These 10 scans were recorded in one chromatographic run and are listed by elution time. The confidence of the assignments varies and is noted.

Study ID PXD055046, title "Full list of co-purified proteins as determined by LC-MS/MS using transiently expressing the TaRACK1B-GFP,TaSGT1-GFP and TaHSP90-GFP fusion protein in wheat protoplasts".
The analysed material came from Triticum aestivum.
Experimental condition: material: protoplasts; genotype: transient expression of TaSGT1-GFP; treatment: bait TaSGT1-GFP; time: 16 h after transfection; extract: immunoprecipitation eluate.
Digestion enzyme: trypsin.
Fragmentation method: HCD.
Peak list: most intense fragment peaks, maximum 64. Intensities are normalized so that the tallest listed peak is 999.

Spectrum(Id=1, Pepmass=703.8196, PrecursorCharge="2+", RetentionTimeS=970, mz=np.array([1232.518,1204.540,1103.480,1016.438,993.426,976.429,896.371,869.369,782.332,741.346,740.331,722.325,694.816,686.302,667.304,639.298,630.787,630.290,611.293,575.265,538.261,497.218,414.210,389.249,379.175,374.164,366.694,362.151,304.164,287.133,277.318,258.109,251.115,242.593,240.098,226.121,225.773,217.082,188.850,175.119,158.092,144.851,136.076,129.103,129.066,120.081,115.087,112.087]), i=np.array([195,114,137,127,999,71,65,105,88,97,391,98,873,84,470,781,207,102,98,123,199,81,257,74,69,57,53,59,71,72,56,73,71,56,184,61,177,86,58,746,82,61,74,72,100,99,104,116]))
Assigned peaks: y1 (175.119), y2 (304.164), y4 (538.261), y5 (667.304), y6 (782.332), y7 (896.371), y8 (993.426), y8++ (497.218), y9++ (575.265), y10++ (639.298), b2 (258.109), b3 (414.210), b6 (740.331), b7 (869.369), b8 (1016.438), b9 (1103.480), b10 (1232.518), y1-NH3 (158.092), y2-NH3 (287.133), y3-NH3 (374.164), y10-H2O++ (630.290), y10-NH3++ (630.787), b2-H2O (240.098), b6-H2O (722.325), b6-NH3++ (362.151), parent-H2O++ (694.816), int. SE (217.082), R-NH3 immonium (112.087), F immonium (120.081)
Plausible peptides: {"EQRPNDEFSER": 0.99}
Modified residues: none | Calculated mass: 1405.6222 Da | Backbone bonds with an ion: 10 of 10 | Precursor neutral mass: 1405.625 Da

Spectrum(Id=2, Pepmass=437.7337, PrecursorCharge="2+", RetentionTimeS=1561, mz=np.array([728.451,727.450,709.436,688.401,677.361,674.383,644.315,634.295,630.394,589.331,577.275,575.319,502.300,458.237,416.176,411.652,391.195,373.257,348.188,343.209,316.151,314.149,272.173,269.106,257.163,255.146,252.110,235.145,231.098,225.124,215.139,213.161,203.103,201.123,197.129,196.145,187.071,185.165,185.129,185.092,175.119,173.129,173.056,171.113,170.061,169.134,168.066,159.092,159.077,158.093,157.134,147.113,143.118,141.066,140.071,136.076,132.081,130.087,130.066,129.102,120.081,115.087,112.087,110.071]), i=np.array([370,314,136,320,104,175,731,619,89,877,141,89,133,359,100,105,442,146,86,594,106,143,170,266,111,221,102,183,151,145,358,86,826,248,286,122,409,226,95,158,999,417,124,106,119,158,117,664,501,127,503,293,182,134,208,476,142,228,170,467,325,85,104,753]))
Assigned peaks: y1 (175.119), y3 (373.257), y4 (502.300), y5 (589.331), y6 (688.401), b2 (187.071), y1-NH3 (158.093), y2-NH3 (257.163), a2 (159.077), int. VSE (316.151), R-NH3 immonium (112.087)
Plausible peptides: {"DAVSEVVR": 0.98}
Modified residues: none | Calculated mass: 873.4556 Da | Backbone bonds with an ion: 5 of 7 | Precursor neutral mass: 873.453 Da

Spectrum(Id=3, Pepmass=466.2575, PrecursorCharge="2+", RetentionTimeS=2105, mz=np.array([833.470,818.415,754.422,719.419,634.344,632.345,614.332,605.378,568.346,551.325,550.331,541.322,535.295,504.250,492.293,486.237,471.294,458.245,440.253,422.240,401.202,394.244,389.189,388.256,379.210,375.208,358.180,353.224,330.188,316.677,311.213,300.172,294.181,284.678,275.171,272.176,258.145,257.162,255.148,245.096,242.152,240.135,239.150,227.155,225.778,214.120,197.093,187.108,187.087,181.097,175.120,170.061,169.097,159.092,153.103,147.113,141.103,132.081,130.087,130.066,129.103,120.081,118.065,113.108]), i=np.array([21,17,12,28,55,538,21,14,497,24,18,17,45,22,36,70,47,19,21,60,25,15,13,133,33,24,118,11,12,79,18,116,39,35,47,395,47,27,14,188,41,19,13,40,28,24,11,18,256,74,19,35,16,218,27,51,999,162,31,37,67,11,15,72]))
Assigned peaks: y1 (147.113), y2 (275.171), y3 (388.256), y4 (535.295), y5 (632.345), y5++ (316.677), y6 (818.415), b2 (300.172), y1-H2O (129.103), y1-NH3 (130.087), y2-H2O (257.162), y2-NH3 (258.145), y4-CH4SO (471.294), y5-CH4SO (568.346), y5-CH4SO++ (284.678), y6-CH4SO (754.422), y6-NH3++ (401.202), b3-H2O (379.210), a2 (272.176), int. PM[Oxidation]L (358.180), int. M[Oxidation]LQ (389.189), int. PM[Oxidation]LQ (486.237), W immonium (159.092)
Plausible peptides: {"LWPM[Oxidation]LQK": 0.99}
Modified residues: oxidation on M4 | Calculated mass: 930.4997 Da | Backbone bonds with an ion: 6 of 6 | Precursor neutral mass: 930.500 Da

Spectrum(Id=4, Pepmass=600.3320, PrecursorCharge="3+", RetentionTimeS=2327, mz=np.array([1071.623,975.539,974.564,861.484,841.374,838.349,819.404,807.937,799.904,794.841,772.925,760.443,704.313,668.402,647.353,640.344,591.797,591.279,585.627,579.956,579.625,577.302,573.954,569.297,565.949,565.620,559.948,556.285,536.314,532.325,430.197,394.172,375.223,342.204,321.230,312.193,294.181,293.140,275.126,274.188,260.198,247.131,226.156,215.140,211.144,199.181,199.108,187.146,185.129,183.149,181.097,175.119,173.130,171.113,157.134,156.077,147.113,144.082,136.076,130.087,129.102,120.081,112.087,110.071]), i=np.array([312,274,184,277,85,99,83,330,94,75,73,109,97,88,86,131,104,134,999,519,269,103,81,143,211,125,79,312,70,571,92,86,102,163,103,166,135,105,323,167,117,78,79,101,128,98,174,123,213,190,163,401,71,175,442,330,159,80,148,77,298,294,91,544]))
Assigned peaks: y1 (175.119), y2 (274.188), y15++ (807.937), b2 (185.129), y5-H2O (647.353), a2 (157.134), R-NH3 immonium (112.087), Y immonium (136.076)
Plausible peptides: {"ALAVTRPDPAAAVYEVR": 0.65, "PTTPTATEENSLALLIK": 0.15}
The fragments do not clearly separate these candidates.
Precursor neutral mass: 1797.974 Da
Likely co-fragmented peptide: KPLTIDPIFR/2 at m/z 600.36, with b2 (226.156), y4 (532.325), b6 (668.402), y7 (861.484), y8 (974.564), y9 (1071.623)

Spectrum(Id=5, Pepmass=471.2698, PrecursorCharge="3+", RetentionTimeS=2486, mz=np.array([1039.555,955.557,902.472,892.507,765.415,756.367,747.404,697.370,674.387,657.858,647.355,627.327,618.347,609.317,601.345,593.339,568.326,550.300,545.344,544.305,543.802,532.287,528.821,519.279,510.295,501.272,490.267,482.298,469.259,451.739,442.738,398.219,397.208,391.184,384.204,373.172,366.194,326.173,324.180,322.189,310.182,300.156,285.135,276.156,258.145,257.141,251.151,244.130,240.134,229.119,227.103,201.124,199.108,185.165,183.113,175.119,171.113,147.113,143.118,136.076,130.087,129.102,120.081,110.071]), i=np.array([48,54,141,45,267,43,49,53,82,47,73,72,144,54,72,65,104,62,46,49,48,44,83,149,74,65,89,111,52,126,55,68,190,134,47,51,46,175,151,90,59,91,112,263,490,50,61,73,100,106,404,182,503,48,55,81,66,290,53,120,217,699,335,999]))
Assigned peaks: y1 (147.113), y4 (545.344), y5 (674.387), y8 (955.557), y10++ (601.345), y1-H2O (129.102), y1-NH3 (130.087)
Plausible peptides: {"LPM[Oxidation]VPALEELRK": 0.90}
Modified residues: oxidation on M3 | Calculated mass: 1410.7905 Da | Backbone bonds with an ion: 5 of 11 | Precursor neutral mass: 1410.788 Da

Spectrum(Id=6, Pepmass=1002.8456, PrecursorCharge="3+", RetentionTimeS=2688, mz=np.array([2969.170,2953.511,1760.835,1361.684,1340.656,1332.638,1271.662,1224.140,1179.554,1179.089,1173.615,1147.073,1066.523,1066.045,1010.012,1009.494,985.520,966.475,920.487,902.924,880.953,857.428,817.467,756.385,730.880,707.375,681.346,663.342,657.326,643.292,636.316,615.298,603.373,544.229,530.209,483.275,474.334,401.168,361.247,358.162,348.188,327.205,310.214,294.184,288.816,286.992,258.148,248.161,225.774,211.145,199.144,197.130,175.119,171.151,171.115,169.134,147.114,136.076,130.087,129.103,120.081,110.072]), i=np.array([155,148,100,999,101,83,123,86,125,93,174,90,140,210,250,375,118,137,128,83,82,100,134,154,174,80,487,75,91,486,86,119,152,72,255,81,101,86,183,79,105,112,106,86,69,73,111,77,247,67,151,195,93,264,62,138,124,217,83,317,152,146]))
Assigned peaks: y1 (147.114), y4 (348.188), y7 (707.375), y9 (920.487), y14 (1361.684), y14++ (681.346), y15++ (730.880), y18 (1760.835), y21++ (1009.494), y22++ (1066.045), y27++ (1340.656), b2 (199.144), b3 (327.205), y1-H2O (129.103), y1-NH3 (130.087), a2 (171.151), int. ISG (258.148), Y immonium (136.076)
Plausible peptides: {"VVQSM[Oxidation]TTLISGLQGDVPAGSEGRPYVGGSK": 0.90}
Modified residues: oxidation on M5 | Calculated mass: 3005.5128 Da | Backbone bonds with an ion: 11 of 29 | Precursor neutral mass: 3005.515 Da

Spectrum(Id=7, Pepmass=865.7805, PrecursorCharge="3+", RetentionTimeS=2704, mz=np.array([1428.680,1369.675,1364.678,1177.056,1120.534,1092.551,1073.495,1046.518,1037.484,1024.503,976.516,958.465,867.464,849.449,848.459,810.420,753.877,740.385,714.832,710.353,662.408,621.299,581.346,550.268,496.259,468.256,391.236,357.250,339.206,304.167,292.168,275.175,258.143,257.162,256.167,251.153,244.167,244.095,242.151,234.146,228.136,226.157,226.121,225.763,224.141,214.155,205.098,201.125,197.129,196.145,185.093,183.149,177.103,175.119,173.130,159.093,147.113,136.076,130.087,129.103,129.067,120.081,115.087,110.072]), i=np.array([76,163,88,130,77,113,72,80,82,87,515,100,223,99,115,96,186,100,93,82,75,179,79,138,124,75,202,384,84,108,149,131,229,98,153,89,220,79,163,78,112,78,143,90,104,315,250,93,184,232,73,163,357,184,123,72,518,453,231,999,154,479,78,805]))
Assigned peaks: y1 (147.113), y2 (234.146), y10 (976.516), y20++ (1092.551), b3 (256.167), b7 (662.408), b13 (1369.675), b14++ (753.877), b15++ (810.420), y1-H2O (129.103), y1-NH3 (130.087), y3-H2O++ (159.093), y18-H2O++ (958.465), a2 (115.087), int. ALG (242.151), H immonium (110.072), Y immonium (136.076)
Plausible peptides: {"AALGVHLSAYEQEHLPATIMAGTSK": 0.90}
Modified residues: none | Calculated mass: 2594.3163 Da | Backbone bonds with an ion: 8 of 24 | Precursor neutral mass: 2594.320 Da

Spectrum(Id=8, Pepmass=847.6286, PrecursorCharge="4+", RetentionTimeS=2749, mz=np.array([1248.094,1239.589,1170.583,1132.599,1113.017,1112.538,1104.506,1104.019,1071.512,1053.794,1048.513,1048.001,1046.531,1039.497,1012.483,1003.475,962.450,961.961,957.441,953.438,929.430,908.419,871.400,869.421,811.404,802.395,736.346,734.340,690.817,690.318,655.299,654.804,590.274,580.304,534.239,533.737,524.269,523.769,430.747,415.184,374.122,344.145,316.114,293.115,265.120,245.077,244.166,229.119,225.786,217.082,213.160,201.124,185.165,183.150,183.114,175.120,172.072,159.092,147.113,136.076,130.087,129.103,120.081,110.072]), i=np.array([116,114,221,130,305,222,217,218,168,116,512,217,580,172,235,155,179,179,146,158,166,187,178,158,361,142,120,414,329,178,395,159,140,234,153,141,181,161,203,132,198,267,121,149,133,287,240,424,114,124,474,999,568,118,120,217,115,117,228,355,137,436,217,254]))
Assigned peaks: y1 (175.120), y6++ (430.747), y9++ (580.304), y13++ (811.404), y16++ (961.961), y17++ (1012.483), y18++ (1048.001), y24+++ (929.430), y27+++ (1053.794), b2 (229.119), b3 (344.145), y13-H2O++ (802.395), y16-NH3++ (953.438), y17-H2O++ (1003.475), y18-NH3++ (1039.497), y19-NH3++ (1104.019), a2 (201.124), int. DEE (374.122), F immonium (120.081), Y immonium (136.076)
Plausible peptides: {"DLDEEYEGNVEATGEDFSVEPSDERRPFR": 0.90}
Modified residues: none | Calculated mass: 3386.4811 Da | Backbone bonds with an ion: 10 of 28 | Precursor neutral mass: 3386.485 Da

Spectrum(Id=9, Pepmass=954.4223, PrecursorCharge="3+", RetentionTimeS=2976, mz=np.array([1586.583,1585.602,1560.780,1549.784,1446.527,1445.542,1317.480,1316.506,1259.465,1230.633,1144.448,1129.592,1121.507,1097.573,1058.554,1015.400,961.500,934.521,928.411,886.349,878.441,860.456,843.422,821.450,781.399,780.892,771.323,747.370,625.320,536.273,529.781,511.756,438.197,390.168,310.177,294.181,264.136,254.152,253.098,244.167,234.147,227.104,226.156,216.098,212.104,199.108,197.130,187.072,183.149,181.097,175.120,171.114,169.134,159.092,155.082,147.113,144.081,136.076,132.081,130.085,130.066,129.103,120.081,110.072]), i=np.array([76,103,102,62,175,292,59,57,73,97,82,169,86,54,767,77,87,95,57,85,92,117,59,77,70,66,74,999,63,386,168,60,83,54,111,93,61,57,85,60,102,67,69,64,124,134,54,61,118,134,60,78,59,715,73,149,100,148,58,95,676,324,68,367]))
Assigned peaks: y1 (147.113), y2 (310.177), y4 (536.273), y6 (747.370), y7 (860.456), y8 (961.500), y9 (1058.554), y9++ (529.781), y10 (1129.592), y11 (1230.633), b2 (226.156), b6 (771.323), b7 (886.349), b8 (1015.400), b9 (1144.448), b10 (1259.465), b11 (1316.506), b12 (1445.542), y1-H2O (129.103), y1-NH3 (130.085), y7-NH3 (843.422), b4-NH3++ (227.104), int. PT-CO (171.114), int. PT-H2O (181.097), int. GE (187.072), int. PT (199.108), int. PN (212.104), int. PEY (390.168), int. PNPE (438.197), Y immonium (136.076), W immonium (159.092)
Plausible peptides: {"KPEDWDDEEDGEWTAPTIPNPEYK": 0.99}
Modified residues: none | Calculated mass: 2860.2352 Da | Backbone bonds with an ion: 17 of 23 | Precursor neutral mass: 2860.245 Da

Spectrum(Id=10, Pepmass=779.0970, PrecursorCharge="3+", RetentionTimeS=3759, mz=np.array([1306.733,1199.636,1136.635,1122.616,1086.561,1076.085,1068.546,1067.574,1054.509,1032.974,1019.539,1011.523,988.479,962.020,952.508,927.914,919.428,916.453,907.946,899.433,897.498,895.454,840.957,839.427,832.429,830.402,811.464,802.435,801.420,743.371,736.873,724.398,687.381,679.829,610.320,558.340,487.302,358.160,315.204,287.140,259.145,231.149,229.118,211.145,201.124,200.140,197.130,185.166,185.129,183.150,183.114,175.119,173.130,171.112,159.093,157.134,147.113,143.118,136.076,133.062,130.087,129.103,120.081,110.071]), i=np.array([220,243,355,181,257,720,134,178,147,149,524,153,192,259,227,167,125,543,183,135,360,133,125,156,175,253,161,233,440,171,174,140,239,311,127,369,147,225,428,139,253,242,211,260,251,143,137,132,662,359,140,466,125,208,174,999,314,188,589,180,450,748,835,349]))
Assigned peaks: y1 (175.119), y4 (487.302), y5 (558.340), y6 (687.381), y7 (801.420), y8 (916.453), y10 (1086.561), y11 (1199.636), y15++ (840.957), y16++ (897.498), y17++ (962.020), y18++ (1019.539), y19++ (1076.085), b2 (185.129), b7 (811.464), b10 (1136.635), b12 (1306.733), y8-NH3 (899.433), y9-H2O (1011.523), y10-H2O (1068.546), y15-NH3++ (832.429), y19-NH3++ (1067.574), a2 (157.134), int. LG-CO (143.118), int. LG (171.112), int. PL-CO (183.150), int. LD-CO (201.124), int. PL (211.145), int. LD (229.118), int. LDE (358.160)
Plausible peptides: {"ALLDEIRPLDLGLDNEAQIAR": 0.90}
Modified residues: none | Calculated mass: 2334.2543 Da | Backbone bonds with an ion: 15 of 20 | Precursor neutral mass: 2334.269 Da